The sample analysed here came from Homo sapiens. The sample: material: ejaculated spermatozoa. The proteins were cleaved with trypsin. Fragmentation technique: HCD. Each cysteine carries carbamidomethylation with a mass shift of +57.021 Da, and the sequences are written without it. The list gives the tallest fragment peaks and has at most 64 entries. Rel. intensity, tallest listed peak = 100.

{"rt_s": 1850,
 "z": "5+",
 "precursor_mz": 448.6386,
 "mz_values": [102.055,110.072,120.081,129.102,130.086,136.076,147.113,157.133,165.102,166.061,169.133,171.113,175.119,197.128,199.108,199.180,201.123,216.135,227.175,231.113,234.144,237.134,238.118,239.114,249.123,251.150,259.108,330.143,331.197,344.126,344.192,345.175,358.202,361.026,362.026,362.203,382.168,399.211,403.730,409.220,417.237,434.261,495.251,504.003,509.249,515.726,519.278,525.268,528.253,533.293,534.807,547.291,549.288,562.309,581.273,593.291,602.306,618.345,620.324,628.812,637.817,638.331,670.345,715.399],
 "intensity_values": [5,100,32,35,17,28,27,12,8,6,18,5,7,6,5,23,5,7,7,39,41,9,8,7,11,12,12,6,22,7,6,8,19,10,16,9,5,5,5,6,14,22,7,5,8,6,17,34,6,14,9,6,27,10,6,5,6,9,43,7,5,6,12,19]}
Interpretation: LLHTHYDHVSALHPVSTPSK
Posterior probability: 99%
Formula: C101H155N29O29 | Calculated mass: 2238.1546 Da | Intensity explained: 51% | Cleavages seen: 10 of 19
Interpreted peaks: 110.07: imm. H, 129.10: y1-H2O, 130.09: y1-NH3, 136.08: imm. Y, 147.11: y1, 169.13: int(PV-CO), 171.11: int(TP-CO), 197.13: int(PV), 199.11: int(TP), 199.18: a2, 216.14: y2-H2O, 227.18: b2, 234.14: y2, 237.13: int(HV), 239.11: int(HT), 251.15: int(LH), 331.20: y3, 358.20: y7++, 409.22: int(SALH), 509.25: b8++, 519.28: y5, 562.31: y11++, 593.29: b10-H2O++, 618.35: y6, 628.81: b11-H2O++, 637.82: b11++, 715.40: y7